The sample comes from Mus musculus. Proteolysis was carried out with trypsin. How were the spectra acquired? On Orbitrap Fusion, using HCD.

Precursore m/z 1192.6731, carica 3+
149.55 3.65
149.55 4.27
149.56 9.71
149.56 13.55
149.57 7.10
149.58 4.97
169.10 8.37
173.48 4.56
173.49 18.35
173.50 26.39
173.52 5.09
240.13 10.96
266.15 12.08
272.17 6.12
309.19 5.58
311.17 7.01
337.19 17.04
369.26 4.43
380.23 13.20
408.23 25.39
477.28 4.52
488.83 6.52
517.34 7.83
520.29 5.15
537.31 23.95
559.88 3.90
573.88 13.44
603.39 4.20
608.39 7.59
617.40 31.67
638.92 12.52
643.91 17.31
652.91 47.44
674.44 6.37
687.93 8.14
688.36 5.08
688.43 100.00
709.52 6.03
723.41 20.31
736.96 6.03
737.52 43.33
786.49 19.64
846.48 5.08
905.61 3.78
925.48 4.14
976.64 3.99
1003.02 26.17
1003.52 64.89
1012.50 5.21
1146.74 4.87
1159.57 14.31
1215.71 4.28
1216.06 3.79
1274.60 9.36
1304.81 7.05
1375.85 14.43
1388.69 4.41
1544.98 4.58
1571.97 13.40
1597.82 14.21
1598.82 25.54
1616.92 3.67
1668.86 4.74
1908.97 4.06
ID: (+304.21)-K(+304.21)PAAGLSAAPVPPAAAPLLDFSSDSVPPAPR
Assignment confidence: 0.99
PTMs: a TMTpro tag on the N-terminus and a TMTpro tag on K1 | Mass error: -0.9 ppm | Matched intensity: 70% | Cleavages seen: 19 of 30 | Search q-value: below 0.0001 | From protein: Reticulon-4 (Rtn4, Q99P72) | Location: 59-89 | Organism: Mus musculus | Observed mass: 3574.997 Da
Marked peaks: {"int(PA)": 169.10, "int(PAA)": 240.13, "int(PPA)": 266.15, "y_2+": 272.17, "int(PAAA)": 311.17, "int(PPAA)": 337.19, "b_1++": 369.26, "int(PPAAA)": 408.23, "b_4++": 488.83, "b_5++": 517.34, "y_5-NH3+": 520.29, "y_5+": 537.31, "b_6++": 573.88, "b_7-H2O++": 608.39, "b_7++": 617.40, "b_8-H2O++": 643.91, "b_8++": 652.91, "b_9++": 688.43, "a_1+": 709.52, "y_7+": 723.41, "b_10++": 736.96, "b_1+": 737.52, "b_11++": 786.49, "b_3+": 905.61, "y_9+": 925.48, "b_4+": 976.64, "y_20++": 1003.02, "y_10+": 1012.50, "b_6+": 1146.74, "y_11+": 1159.57, "y_12+": 1274.60, "b_8+": 1304.81, "b_9+": 1375.85, "b_11+": 1571.97, "y_15+": 1597.82, "y_15+ iso1": 1598.82, "y_16+": 1668.86}